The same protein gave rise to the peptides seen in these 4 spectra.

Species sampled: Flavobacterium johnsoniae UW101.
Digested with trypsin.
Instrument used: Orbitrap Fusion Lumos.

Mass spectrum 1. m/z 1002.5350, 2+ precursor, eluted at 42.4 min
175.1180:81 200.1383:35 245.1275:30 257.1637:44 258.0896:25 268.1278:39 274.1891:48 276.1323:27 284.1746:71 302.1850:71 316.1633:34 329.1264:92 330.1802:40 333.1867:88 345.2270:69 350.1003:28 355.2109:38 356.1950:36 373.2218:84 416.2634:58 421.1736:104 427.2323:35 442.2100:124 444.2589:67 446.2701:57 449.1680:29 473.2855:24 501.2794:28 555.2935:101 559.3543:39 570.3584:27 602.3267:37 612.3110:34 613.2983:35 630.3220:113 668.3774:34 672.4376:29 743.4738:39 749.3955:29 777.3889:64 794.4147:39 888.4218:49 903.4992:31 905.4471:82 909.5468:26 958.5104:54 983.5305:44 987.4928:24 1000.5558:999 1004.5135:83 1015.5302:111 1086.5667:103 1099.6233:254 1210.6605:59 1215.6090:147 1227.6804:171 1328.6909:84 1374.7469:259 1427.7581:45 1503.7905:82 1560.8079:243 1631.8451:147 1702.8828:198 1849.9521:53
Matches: {"(+26.02)-KFAAGEFQVPC(+57.02)ALIIGTR": 0.90}
Assigned peaks: 1000.5558 y9 | 1374.7469 y12 | 1099.6233 y10 | 1560.8079 y14 | 1702.8828 y16 | 1227.6804 y11 | 1631.8451 y15 | 442.2100 PC(+57.02)AL internal | 630.3220 b6 | 555.2935 PC(+57.02)ALI internal | 329.1264 PC(+57.02)A internal | 333.1867 y3 | 373.2218 b3 | 1004.5135 b9 | 1503.7905 y13 | 905.4471 b8 | 175.1180 y1 | 284.1746 b2-H2O | 302.1850 b2 | 345.2270 a3 | 444.2589 b4 | 777.3889 b7 | 1210.6605 y11-NH3 | 416.2634 a4 | 446.2701 y4 | 1849.9521 y17 | 888.4218 b8-NH3 | 274.1891 a2 | 983.5305 y9-NH3 | 559.3543 y5 | 743.4738 y7 | 355.2109 b3-H2O | 602.3267 a6 | 356.1950 b3-NH3 | 613.2983 b6-NH3 | 427.2323 b4-NH3 | 316.1633 y3-NH3 | 668.3774 PC(+57.02)ALII internal | 612.3110 b6-H2O | 903.4992 y8 | 672.4376 y6 | 749.3955 a7 | 501.2794 b5 | 276.1323 FQ internal | 258.0896 PC(+57.02) internal | 473.2855 a5 | 987.4928 b9-NH3

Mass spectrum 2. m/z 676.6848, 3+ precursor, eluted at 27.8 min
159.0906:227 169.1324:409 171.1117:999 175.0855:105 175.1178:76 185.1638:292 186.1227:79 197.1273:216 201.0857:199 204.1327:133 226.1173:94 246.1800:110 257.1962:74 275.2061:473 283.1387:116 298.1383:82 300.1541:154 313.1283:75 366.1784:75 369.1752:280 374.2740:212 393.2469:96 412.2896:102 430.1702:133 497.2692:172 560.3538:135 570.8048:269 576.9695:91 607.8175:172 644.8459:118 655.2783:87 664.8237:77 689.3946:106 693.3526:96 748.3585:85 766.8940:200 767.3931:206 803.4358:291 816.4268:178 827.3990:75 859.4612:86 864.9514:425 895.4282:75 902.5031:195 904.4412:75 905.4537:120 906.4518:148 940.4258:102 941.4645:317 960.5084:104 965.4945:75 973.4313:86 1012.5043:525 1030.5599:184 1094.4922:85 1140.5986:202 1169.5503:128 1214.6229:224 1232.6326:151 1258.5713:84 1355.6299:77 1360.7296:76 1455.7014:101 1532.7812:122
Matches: {"VAEPVGDKW(+15.99)QVNEWVKK": 0.90}
Assigned peaks: 171.1117 b2 | 275.2061 y2 | 864.9514 y14++ | 169.1324 PV-CO internal | 941.4645 b16++ | 803.4358 y6 | 369.1752 PVGD internal | 159.0906 immonium W | 1214.6229 y9-H2O | 197.1273 PV internal | 374.2740 y3 | 767.3931 y12++ iso1 | 766.8940 y12++ | 201.0857 AE internal | 902.5031 y7 | 1030.5599 y8 | 816.4268 y13++ | 607.8175 y9-H2O++ | 497.2692 PVGDK internal | 300.1541 b3 | 1232.6326 y9 | 560.3538 y4 | 430.1702 NEW internal | 1532.7812 y12 | 689.3946 y5 | 576.9695 y14+++ | 298.1383 AEP internal | 1360.7296 y10 | 257.1962 y2-H2O

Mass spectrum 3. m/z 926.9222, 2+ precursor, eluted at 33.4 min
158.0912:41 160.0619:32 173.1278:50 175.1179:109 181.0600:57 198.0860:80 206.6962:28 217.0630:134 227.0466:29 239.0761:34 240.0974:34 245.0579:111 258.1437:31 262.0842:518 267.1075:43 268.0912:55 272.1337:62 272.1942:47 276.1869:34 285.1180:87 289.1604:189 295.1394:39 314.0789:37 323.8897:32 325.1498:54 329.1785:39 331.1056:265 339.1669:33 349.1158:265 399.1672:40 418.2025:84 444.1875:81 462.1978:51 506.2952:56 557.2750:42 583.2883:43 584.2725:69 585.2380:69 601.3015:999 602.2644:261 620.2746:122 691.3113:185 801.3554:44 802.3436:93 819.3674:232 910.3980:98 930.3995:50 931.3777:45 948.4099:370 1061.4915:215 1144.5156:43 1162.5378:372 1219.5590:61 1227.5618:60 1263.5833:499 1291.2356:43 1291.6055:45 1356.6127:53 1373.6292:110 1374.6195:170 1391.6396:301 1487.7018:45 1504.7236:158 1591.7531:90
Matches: {"M(+15.99)NSLQTTIEQAW(+15.99)ENR": 0.90}
Assigned peaks: 262.0842 b2 | 1263.5833 y10 | 1162.5378 b10 | 948.4099 y7 | 1391.6396 y11 | 331.1056 b3-H2O | 349.1158 b3 | 602.2644 y4-H2O | 819.3674 y6 | 1061.4915 y8 | 289.1604 y2 | 691.3113 b6 | 1374.6195 y11-NH3 | 1504.7236 y12 | 620.2746 y4 | 245.0579 b2-NH3 | 1373.6292 y11-H2O | 175.1179 y1 | 802.3436 y6-NH3 | 1591.7531 y13 | 285.1180 b3-CH4SO | 418.2025 y3 | 444.1875 b4-H2O | 198.0860 b2-CH4SO | 272.1337 y2-NH3 | 462.1978 b4 | 930.3995 y7-H2O | 931.3777 y7-NH3 | 1487.7018 y12-NH3 | 801.3554 y6-H2O | 1144.5156 b10-H2O | 158.0912 y1-NH3 | 329.1785 SLQ internal

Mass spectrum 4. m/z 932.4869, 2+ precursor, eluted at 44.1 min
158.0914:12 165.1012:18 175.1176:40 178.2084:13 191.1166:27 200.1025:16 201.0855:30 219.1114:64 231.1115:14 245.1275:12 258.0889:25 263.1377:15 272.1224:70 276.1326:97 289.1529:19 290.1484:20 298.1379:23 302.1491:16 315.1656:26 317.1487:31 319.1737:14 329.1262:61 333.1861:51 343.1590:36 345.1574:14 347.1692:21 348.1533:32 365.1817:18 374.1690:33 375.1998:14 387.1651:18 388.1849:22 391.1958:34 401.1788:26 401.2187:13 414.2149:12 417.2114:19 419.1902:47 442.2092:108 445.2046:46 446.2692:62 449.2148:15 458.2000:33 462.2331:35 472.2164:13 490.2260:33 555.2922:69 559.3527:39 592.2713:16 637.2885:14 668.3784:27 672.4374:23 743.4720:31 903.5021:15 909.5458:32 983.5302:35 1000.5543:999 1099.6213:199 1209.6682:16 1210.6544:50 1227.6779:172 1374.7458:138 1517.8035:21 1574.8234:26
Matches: {"FAAGE(+14.02)FQVPC(+57.02)ALIIGTR": 0.90}
Assigned peaks: 1000.5543 y9 | 1099.6213 y10 | 1227.6779 y11 | 1374.7458 y12 | 442.2092 PC(+57.02)AL internal | 276.1326 FQ internal | 272.1224 AGE(+14.02) internal | 555.2922 PC(+57.02)ALI internal | 219.1114 b2 | 446.2692 y4 | 329.1262 PC(+57.02)A internal | 333.1861 y3 | 1210.6544 y11-NH3 | 419.1902 E(+14.02)FQ internal | 175.1176 y1 | 559.3527 y5 | 343.1590 AAGE(+14.02) internal | 462.2331 a5 | 983.5302 y9-NH3 | 490.2260 b5 | 348.1533 GE(+14.02)F internal | 743.4720 y7 | 201.0855 GE(+14.02) internal | 668.3784 PC(+57.02)ALII internal | 191.1166 a2 | 401.1788 E(+14.02)FQ-H2O internal | 1574.8234 y14 | 258.0889 PC(+57.02) internal | 672.4374 y6 | 1517.8035 y13 | 347.1692 b4 | 290.1484 b3 | 200.1025 AAG internal | 1209.6682 y11-H2O | 903.5021 y8 | 319.1737 a4 | 375.1998 FQV internal | 345.1574 C(+57.02)AL internal | 637.2885 b6 | 472.2164 b5-H2O | 158.0914 y1-NH3

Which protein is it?
2,3,4,5-tetrahydropyridine-2,6-dicarboxylate N-succinyltransferase (Fjoh_2524, A5FGW7).

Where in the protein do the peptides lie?
MNSLQTTIEQAWENR (1-15), VAEPVGDKWQVNEWVKK (41-57), KFAAGEFQVPCALIIGTR (233-250), FAAGEFQVPCALIIGTR (234-250).

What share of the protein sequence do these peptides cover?
Covered: 50 of 271 residues = 18%.